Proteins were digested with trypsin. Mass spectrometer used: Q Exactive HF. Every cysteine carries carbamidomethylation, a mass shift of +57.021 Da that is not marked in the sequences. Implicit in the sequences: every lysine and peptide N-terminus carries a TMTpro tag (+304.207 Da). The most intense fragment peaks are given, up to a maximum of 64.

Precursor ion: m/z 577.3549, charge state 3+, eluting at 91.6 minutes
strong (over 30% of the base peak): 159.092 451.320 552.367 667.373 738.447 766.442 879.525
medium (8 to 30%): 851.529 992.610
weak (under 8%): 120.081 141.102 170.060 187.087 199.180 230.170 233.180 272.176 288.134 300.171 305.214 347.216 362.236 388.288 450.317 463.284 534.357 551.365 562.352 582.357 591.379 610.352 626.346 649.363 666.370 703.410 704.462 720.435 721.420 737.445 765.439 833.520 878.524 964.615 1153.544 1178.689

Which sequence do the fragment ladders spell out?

The neutral mass calculated from the precursor m/z 577.3549 and charge 3+ is 1729.043 Da.

y series, C-terminal residue first, counted from water plus a proton (19.018):
y1 451.320: +432.302 = K(+304.21)
y2 552.367: +101.047 = T
y3 738.447: +186.080 = W
y4 851.529: +113.082 = L/I
y5 964.615: +113.086 = L/I
Step from the final y ion to the whole peptide (MH+): 765.44 = a gap that this step does not resolve

b-ion ladder, read starting at the N-terminus, from a single proton (1.007):
b1 362.236: +361.229 = G with the terminal +304.21
b2 463.284: +101.048 = T
b3 610.352: +147.068 = F
b4 667.373: +57.021 = G
b5 766.442: +99.069 = V
b6 879.525: +113.083 = L/I
b7 992.610: +113.085 = L/I
b8 1178.689: +186.079 = W
How far from the last b ion to MH+ minus water? 533.35 = a mass that would fit K(+304.21) + T

The match is the peptide GTFGVLLWTK. Its calculated mass is 1729.042 Da. Telling L from I takes more than these masses.

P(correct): 99%
Marked peaks:
mz,ion
451.320,y1
552.367,y2
738.447,y3
851.529,y4
964.615,y5
362.236,b1
463.284,b2
610.352,b3
667.373,b4
766.442,b5
879.525,b6
992.610,b7
1178.689,b8
534.357,y2-H2O
720.435,y3-H2O
721.420,y3-NH3
833.520,y4-H2O
649.363,b4-H2O
582.357,a3
272.176,int LW-CO
288.134,int WT
300.171,int LW
120.081,imm. F
159.092,imm. W
305.214,cleaved tag